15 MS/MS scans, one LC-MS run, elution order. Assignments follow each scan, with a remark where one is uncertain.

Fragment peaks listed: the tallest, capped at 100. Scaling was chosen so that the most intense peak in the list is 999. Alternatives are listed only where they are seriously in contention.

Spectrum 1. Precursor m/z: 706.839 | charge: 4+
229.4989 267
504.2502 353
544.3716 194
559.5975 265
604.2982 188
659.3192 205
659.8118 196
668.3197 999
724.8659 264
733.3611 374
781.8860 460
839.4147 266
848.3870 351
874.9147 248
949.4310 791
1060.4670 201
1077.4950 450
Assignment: STSHINLHNTTEINNAQTDTQNNTR
Reliability: 90%
Other contenders: n/a
Calculated mass: 2823.3132 Da
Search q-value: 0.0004
Stretches of unproven order: S1-E12, T20-Q21, N22-R25
Peak identities: 504.2502 (y4) | 559.5975 (b15^3+) | 659.3192 (b12-18^2+) | 659.8118 (b12-17^2+) | 668.3197 (b12^2+) | 724.8659 (b13^2+) | 733.3611 (y6) | 781.8860 (b14^2+) | 848.3870 (y7) | 949.4310 (y8) | 1060.4670 (y9-17) | 1077.4950 (y9)

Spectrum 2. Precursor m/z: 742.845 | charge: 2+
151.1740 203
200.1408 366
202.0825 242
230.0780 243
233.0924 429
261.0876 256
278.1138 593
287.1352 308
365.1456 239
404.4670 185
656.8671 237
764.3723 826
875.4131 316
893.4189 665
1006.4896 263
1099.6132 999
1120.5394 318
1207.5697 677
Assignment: YNSNLEGNQGFNK
Reliability: 90%
Other contenders: n/a
Calculated mass: 1483.6692 Da
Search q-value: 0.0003
Stretches of unproven order: Y1-N2, G7-K13
Peak identities: 202.0825 (internal NS) | 261.0876 (b2-17) | 278.1138 (b2) | 365.1456 (b3) | 764.3723 (y7) | 893.4189 (y8) | 1006.4896 (y9) | 1120.5394 (y10) | 1207.5697 (y11)

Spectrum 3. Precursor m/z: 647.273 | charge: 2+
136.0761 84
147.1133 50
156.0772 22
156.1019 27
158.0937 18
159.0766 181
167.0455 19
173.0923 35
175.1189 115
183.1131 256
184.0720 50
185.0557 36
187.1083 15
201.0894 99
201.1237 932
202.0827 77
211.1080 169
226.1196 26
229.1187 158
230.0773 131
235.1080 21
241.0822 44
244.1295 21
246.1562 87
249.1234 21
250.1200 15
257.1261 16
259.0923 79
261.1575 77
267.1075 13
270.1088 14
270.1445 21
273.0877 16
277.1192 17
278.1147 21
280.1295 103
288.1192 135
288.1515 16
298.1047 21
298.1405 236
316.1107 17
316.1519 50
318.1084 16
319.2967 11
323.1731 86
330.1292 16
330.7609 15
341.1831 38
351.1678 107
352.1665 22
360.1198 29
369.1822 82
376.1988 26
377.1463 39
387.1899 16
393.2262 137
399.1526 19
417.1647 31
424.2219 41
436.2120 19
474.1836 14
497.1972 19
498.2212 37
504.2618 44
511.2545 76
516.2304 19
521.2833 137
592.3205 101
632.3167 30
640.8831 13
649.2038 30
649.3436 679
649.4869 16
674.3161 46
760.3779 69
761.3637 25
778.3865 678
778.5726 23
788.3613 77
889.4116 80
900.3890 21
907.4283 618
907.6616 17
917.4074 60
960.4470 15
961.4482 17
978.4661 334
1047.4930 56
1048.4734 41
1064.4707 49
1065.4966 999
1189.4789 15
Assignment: NDFENYSYNK
Reliability: 90%
Other contenders: n/a
Calculated mass: 1292.5309 Da
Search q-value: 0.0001
Stretches of unproven order: N1-D2
Peak identities: 136.0761 (Imm-Y) | 147.1133 (y1) | 202.0827 (a2) | 230.0773 (b2) | 244.1295 (y2-17) | 261.1575 (y2) | 360.1198 (b3-17) | 377.1463 (b3) | 424.2219 (y3) | 511.2545 (y4) | 674.3161 (y5) | 788.3613 (y6) | 900.3890 (y7-17) | 917.4074 (y7) | 1064.4707 (y8)

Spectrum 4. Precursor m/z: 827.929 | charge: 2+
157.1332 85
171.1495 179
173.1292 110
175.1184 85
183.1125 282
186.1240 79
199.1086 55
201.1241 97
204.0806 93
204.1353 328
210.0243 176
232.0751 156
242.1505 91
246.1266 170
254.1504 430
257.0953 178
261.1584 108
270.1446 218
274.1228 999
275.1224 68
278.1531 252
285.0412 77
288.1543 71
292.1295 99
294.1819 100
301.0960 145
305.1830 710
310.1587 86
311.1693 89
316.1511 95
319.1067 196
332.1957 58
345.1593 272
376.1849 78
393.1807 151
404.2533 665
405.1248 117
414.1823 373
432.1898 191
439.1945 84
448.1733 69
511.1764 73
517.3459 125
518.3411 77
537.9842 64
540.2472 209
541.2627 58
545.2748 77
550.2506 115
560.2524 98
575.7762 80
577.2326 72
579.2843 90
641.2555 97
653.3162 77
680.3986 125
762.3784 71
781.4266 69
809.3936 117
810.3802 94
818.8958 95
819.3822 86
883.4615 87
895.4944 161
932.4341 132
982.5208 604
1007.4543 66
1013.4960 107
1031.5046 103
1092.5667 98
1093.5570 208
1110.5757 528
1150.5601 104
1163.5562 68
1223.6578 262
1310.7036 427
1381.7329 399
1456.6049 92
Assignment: LC[Carbamidomethyl]ASLQSNTYIVTGK
Reliability: 99%
Other contenders: n/a
Calculated mass: 1653.8396 Da
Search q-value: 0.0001
Stretches of unproven order: L1-C2, N8-T9, Y10-I11, G14-K15
Peak identities: 173.1292 (internal SL-28) | 183.1125 (internal SL-18) | 186.1240 (y2-18) | 201.1241 (internal SL) | 204.0806 (internal C[Carbamidomethyl]A-28) | 204.1353 (y2) | 232.0751 (internal C[Carbamidomethyl]A) | 242.1505 (internal LQ) | 246.1266 (a2) | 274.1228 (b2) | 288.1543 (y3-17) | 301.0960 (internal C[Carbamidomethyl]AS-18) | 305.1830 (y3) | 319.1067 (internal C[Carbamidomethyl]AS) | 345.1593 (b3) | 404.2533 (y4) | 414.1823 (b4-18) | 432.1898 (b4) | 545.2748 (b5) | 680.3986 (y6) | 762.3784 (y14-18^2+) | 895.4944 (y8) | 982.5208 (y9) | 1092.5667 (y10-18) | 1093.5570 (y10-17) | 1110.5757 (y10) | 1223.6578 (y11) | 1310.7036 (y12) | 1381.7329 (y13)

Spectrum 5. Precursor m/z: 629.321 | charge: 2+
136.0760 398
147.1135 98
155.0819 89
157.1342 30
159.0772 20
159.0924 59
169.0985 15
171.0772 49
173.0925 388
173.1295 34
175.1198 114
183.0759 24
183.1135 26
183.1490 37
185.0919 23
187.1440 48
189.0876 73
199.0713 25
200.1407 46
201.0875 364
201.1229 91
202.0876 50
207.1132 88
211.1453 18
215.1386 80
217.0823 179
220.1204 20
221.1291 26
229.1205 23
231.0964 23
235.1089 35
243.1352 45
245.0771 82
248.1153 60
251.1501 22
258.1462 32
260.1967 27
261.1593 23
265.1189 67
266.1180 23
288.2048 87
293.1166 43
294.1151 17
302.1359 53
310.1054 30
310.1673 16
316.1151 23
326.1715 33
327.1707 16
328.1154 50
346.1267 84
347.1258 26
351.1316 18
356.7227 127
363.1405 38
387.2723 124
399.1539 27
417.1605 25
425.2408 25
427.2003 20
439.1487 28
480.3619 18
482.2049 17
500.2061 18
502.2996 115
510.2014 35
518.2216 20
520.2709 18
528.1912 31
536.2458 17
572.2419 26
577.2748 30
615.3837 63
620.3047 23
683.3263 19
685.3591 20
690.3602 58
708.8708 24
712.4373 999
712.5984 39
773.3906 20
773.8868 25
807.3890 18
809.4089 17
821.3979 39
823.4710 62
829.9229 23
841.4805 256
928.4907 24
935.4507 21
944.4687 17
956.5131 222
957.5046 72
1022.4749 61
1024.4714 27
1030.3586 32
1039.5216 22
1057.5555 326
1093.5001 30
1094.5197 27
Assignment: AETDEPIDVLR
Reliability: 99%
Other contenders: n/a
Calculated mass: 1256.6248 Da
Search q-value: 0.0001
Stretches of unproven order: A1-E2
Peak identities: 173.0925 (a2) | 175.1198 (y1) | 183.0759 (b2-18) | 183.1490 (internal PI-28) | 189.0876 (internal TD-28) | 199.0713 (internal TD-18) | 201.0875 (b2) | 201.1229 (internal ID-28) | 211.1453 (internal PI) | 217.0823 (internal TD) | 229.1205 (internal ID) | 231.0964 (internal ET) | 245.0771 (internal DE) | 288.2048 (y2) | 302.1359 (b3) | 326.1715 (internal PID) | 328.1154 (internal ETD-18) | 346.1267 (internal ETD) | 356.7227 (y6^2+) | 387.2723 (y3) | 399.1539 (b4-18) | 417.1605 (b4) | 425.2408 (internal PIDV) | 502.2996 (y4) | 520.2709 (y9-18^2+) | 528.1912 (b5-18) | 615.3837 (y5) | 712.4373 (y6) | 823.4710 (y7-18) | 841.4805 (y7) | 956.5131 (y8) | 1057.5555 (y9)

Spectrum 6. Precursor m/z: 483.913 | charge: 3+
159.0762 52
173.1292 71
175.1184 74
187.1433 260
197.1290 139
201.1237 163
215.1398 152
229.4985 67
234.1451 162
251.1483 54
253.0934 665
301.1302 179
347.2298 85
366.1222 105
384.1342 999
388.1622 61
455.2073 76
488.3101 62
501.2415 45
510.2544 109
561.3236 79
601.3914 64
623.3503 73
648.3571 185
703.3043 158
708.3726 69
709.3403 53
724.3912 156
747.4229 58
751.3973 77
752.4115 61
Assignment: HYSISDVSDVLSK
Reliability: 99%
Other contenders: n/a
Calculated mass: 1448.7147 Da
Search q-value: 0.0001
Stretches of unproven order: H1-Y2, S5-D6, D9-V10, S12-K13
Peak identities: 215.1398 (y4-17^2+) | 234.1451 (y2) | 301.1302 (b2) | 347.2298 (y3) | 388.1622 (b3) | 501.2415 (b4) | 561.3236 (y5) | 648.3571 (y6) | 703.3043 (b6) | 747.4229 (y7)

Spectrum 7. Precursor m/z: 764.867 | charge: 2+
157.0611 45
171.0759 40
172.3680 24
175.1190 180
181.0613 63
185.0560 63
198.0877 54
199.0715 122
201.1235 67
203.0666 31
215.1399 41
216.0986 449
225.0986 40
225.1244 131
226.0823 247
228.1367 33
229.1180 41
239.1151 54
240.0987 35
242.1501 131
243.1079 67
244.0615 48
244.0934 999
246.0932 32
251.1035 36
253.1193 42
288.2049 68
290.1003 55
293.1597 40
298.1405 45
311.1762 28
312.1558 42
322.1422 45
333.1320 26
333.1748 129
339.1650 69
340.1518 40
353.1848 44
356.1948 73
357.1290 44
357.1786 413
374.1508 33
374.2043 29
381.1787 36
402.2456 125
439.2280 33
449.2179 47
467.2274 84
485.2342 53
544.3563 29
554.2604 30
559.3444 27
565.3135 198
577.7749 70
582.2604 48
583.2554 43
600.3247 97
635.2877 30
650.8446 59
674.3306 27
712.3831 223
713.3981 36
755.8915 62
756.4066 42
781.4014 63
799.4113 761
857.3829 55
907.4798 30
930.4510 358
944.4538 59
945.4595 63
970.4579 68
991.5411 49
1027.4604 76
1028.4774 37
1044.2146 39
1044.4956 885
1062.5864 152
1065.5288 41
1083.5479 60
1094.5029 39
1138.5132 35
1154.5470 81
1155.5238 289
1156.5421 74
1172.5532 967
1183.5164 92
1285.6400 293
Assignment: NEIQNMSFYNLR
Reliability: 99%
Other contenders: n/a
Calculated mass: 1527.7140 Da
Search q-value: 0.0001
Stretches of unproven order: N1-E2
Peak identities: 175.1190 (y1) | 216.0986 (a2) | 226.0823 (b2-18) | 228.1367 (internal NL) | 242.1501 (internal IQ) | 243.1079 (internal QN) | 244.0934 (b2) | 246.0932 (internal NM) | 288.2049 (y2) | 339.1650 (b3-18) | 340.1518 (b3-17) | 356.1948 (internal IQN) | 357.1786 (b3) | 374.1508 (internal QNM) | 402.2456 (y3) | 467.2274 (b4-18) | 485.2342 (b4) | 565.3135 (y4) | 577.7749 (y9-18^2+) | 582.2604 (b5-17) | 712.3831 (y5) | 781.4014 (y6-18) | 799.4113 (y6) | 930.4510 (y7) | 1027.4604 (y8-17) | 1044.4956 (y8) | 1154.5470 (y9-18) | 1155.5238 (y9-17) | 1172.5532 (y9) | 1285.6400 (y10)

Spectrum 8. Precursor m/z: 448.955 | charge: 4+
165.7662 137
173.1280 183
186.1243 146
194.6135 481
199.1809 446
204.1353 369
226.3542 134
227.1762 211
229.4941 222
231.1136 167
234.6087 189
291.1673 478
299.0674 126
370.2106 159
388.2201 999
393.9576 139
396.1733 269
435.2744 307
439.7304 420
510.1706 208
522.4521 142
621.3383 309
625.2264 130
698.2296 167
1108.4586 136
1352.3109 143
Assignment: DC[Carbamidomethyl]VM[Oxidation]MFTYVELPSGK
Reliability: 30%
Other contenders: DC[Carbamidomethyl]VMM[Oxidation]FTYVELPSGK, 30%
The doubt is over which residue is modified.
Peak identities (top candidate): 186.1243 (y2-18) | 194.6135 (y4^2+) | 204.1353 (y2) | 291.1673 (y3) | 370.2106 (y4-18) | 388.2201 (y4)

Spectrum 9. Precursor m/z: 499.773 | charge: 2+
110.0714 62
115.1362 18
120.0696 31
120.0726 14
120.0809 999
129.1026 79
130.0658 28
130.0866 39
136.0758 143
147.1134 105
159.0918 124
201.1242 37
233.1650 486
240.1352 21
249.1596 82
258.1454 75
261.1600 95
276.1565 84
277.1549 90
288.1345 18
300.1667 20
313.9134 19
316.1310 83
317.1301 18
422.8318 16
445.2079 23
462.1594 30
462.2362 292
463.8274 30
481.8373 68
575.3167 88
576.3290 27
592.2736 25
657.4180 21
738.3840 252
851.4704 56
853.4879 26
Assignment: FLYIWEK
Reliability: 99%
Other contenders: n/a
Calculated mass: 997.5273 Da
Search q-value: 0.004
Stretches of unproven order: none
Peak identities: 120.0809 (Imm-F) | 129.1026 (y1-18) | 130.0866 (y1-17) | 136.0758 (Imm-Y) | 147.1134 (y1) | 159.0918 (Imm-W) | 233.1650 (a2) | 249.1596 (internal LY-28) | 258.1454 (y2-18) | 261.1600 (b2) | 276.1565 (y2) | 277.1549 (internal LY) | 288.1345 (internal WE-28) | 316.1310 (internal WE) | 445.2079 (y3-17) | 462.2362 (y3) | 575.3167 (y4) | 738.3840 (y5) | 851.4704 (y6)

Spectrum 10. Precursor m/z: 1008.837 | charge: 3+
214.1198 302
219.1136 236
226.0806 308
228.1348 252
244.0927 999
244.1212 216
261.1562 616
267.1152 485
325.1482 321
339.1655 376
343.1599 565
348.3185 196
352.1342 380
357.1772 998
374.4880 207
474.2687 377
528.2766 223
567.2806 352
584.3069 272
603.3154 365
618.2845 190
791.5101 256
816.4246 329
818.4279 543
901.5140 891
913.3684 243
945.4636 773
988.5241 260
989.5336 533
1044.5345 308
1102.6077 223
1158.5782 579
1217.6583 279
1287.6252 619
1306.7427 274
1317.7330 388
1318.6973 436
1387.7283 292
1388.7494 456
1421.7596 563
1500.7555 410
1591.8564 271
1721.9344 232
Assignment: ENIINLENLENVENVENVENVENVNK
Reliability: 90%
Other contenders: n/a
Calculated mass: 3023.4684 Da
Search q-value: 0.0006
Stretches of unproven order: E1-N2, I4-N5, L6-V15, N20-V21, N23-V24, N25-K26
Peak identities: 214.1198 (internal NV) | 226.0806 (b2-18) | 228.1348 (internal NI) | 244.0927 (b2) | 261.1562 (y2) | 339.1655 (b3-18) | 343.1599 (internal ENV) | 357.1772 (b3) | 474.2687 (y4) | 567.2806 (b5-17) | 584.3069 (b5) | 603.3154 (y5) | 816.4246 (y7) | 945.4636 (y8) | 1044.5345 (y9) | 1158.5782 (y10) | 1287.6252 (y11)

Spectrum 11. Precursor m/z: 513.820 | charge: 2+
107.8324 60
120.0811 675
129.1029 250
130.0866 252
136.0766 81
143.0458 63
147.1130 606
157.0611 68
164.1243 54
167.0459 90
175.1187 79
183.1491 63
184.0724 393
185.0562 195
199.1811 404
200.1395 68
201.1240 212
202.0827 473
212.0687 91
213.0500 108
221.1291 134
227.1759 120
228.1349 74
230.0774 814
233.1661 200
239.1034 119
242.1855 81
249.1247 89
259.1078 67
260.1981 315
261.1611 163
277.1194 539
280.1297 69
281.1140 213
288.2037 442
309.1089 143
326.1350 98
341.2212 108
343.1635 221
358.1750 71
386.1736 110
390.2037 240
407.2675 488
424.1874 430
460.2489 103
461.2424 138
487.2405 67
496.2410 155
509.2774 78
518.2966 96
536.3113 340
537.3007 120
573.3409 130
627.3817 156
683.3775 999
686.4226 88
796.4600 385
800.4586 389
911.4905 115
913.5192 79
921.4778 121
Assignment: LINLLGDLR
Reliability: 90%
Other contenders: n/a
Calculated mass: 1025.6233 Da
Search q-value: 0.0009
Stretches of unproven order: G6-D7
Peak identities: 175.1187 (y1) | 199.1811 (a2) | 227.1759 (b2) | 288.2037 (y2) | 341.2212 (b3) | 460.2489 (y4) | 573.3409 (y5) | 686.4226 (y6) | 800.4586 (y7)

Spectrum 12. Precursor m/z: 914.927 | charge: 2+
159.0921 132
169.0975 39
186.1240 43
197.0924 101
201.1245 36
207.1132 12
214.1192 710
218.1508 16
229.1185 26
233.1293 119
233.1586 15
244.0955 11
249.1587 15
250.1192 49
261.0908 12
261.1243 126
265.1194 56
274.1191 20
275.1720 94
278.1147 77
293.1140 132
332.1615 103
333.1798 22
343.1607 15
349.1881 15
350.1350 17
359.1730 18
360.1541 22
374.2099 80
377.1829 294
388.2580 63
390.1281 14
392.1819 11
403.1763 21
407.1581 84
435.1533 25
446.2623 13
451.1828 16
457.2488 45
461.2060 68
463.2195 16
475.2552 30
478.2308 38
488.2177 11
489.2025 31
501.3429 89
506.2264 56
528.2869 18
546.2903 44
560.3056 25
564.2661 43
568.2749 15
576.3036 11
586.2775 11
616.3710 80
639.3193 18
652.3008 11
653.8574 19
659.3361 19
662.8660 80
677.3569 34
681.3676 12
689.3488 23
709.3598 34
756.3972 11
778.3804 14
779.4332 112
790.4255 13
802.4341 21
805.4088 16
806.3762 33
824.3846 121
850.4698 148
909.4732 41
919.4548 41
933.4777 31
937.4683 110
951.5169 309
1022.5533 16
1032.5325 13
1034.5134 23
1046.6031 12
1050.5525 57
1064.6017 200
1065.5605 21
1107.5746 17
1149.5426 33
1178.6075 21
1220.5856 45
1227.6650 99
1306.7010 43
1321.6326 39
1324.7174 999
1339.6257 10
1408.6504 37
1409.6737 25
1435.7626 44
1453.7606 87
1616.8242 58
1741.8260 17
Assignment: FSWSTADTMLENLGEK
Reliability: 90%
Other contenders: n/a
Calculated mass: 1827.8349 Da
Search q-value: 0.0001
Stretches of unproven order: F1-S4, G14-K16
Peak identities: 159.0921 (Imm-W) | 207.1132 (a2) | 333.1798 (y3) | 403.1763 (b3-18) | 446.2623 (y4) | 560.3056 (y5) | 689.3488 (y6) | 802.4341 (y7) | 933.4777 (y8) | 1034.5134 (y9) | 1149.5426 (y10) | 1220.5856 (y11) | 1321.6326 (y12)
Probably mixed in: VNYEPYLTAYDLIGAK, 2+, precursor 915.47. Ions: 214.1192 (b2) | 218.1508 (y2) | 275.1720 (y3) | 377.1829 (b3) | 388.2580 (y4) | 501.3429 (y5) | 506.2264 (b4) | 616.3710 (y6) | 779.4332 (y7) | 850.4698 (y8) | 951.5169 (y9) | 1064.6017 (y10) | 1227.6650 (y11) | 1324.7174 (y12) | 1453.7606 (y13) | 1616.8242 (y14)

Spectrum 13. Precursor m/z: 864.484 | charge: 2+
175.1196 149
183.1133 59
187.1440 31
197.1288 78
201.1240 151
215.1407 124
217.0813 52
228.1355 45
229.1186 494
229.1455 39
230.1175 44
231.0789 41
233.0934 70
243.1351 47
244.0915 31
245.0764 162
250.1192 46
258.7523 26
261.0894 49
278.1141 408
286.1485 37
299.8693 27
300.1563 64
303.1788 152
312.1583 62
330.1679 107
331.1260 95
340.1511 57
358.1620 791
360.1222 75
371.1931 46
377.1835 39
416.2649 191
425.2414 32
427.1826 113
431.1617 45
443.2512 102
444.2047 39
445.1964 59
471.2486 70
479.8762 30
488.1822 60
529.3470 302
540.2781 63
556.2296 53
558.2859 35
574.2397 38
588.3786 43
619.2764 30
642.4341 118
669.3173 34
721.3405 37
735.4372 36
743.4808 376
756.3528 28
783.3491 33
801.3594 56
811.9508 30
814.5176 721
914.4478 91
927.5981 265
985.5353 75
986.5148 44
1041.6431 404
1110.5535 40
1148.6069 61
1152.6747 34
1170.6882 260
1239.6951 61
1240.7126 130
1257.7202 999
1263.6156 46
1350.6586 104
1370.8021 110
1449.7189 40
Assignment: LDEISENLATIIIQR
Reliability: 99%
Other contenders: n/a
Calculated mass: 1726.9465 Da
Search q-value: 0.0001
Stretches of unproven order: L1-D2
Peak identities: 175.1196 (y1) | 187.1440 (internal TI-28) | 197.1288 (internal TI-18) | 201.1240 (a2) | 215.1407 (internal TI) | 217.0813 (internal SE) | 228.1355 (internal NL) | 229.1186 (b2) | 243.1351 (internal EI) | 244.0915 (internal EN) | 245.0764 (internal DE) | 286.1485 (y2-17) | 303.1788 (y2) | 330.1679 (a3) | 331.1260 (internal SEN) | 340.1511 (b3-18) | 358.1620 (b3) | 416.2649 (y3) | 443.2512 (a4) | 445.1964 (internal DEIS) | 471.2486 (b4) | 529.3470 (y4) | 558.2859 (b5) | 642.4341 (y5) | 669.3173 (b6-18) | 743.4808 (y6) | 783.3491 (b7-18) | 801.3594 (b7) | 814.5176 (y7) | 914.4478 (b8) | 927.5981 (y8) | 1041.6431 (y9) | 1152.6747 (y10-18) | 1170.6882 (y10) | 1239.6951 (y11-18) | 1257.7202 (y11) | 1370.8021 (y12)

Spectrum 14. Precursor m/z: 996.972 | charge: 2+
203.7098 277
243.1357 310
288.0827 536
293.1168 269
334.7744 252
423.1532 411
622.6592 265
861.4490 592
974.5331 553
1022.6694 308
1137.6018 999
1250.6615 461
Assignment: GDDYYELYIQLNEVMK
Reliability: 90%
Other contenders: n/a
Calculated mass: 1991.9186 Da
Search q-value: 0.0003
Stretches of unproven order: G1-D3, Y4-L7, Q10-K16
Peak identities: 243.1357 (internal EL) | 288.0827 (b3) | 861.4490 (y7) | 974.5331 (y8) | 1137.6018 (y9)

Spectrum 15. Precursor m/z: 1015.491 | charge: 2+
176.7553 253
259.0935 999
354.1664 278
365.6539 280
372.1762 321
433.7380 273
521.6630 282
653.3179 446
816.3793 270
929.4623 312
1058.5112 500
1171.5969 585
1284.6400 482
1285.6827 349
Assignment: EEIMNEIIEIYEYDVK
Reliability: 90%
Other contenders: n/a
Calculated mass: 2028.9602 Da
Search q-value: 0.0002
Stretches of unproven order: M4-I7, E12-K16
Peak identities: 259.0935 (b2) | 354.1664 (b3-18) | 372.1762 (b3) | 653.3179 (y5) | 816.3793 (y6) | 929.4623 (y7) | 1058.5112 (y8) | 1171.5969 (y9)

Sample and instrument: The study characterises S-adenosylmethionine synthetase (PfSAMS) of Plasmodium falciparum with a conditional knockdown and proximity-dependent biotin identification (BioID). Parasite lines expressing PfSAMS fused to GFP-BirA were biotin-labelled, and biotinylated proteins from schizonts or gametocytes were enriched on streptavidin and compared with controls to define the PfSAMS interaction network. Conditions of this sample: organism: Plasmodium falciparum; strain: NF54; extract: streptavidin pull-down of biotinylated proteins; method: nanoLC-MS/MS Orbitrap Exploris 480 DDA positive mode. Proteins were cut into peptides with trypsin. The fragments were produced by HCD.